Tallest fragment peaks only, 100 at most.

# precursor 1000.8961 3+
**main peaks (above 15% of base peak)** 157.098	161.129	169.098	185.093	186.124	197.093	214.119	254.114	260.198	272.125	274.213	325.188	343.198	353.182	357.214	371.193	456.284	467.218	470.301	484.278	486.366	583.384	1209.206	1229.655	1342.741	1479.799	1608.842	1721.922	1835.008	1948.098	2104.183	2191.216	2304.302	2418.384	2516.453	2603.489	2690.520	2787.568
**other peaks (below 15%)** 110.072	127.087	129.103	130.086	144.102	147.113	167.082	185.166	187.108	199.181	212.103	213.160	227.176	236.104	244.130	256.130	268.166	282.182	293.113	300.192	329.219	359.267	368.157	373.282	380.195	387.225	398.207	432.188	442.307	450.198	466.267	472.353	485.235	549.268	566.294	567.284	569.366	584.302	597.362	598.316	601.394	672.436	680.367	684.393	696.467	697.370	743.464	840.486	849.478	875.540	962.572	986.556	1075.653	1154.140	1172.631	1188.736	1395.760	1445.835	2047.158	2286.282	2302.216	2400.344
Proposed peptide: not identified

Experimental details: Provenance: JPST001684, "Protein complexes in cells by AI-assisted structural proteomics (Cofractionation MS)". The sample is from Bacillus subtilis subsp. subtilis str. 168. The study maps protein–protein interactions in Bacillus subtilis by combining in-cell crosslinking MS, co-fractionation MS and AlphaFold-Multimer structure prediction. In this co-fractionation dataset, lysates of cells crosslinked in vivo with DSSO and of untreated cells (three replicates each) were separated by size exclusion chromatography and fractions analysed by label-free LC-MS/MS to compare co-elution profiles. The proteins had been digested by trypsin. Tandem mass spectra were obtained on Q Exactive.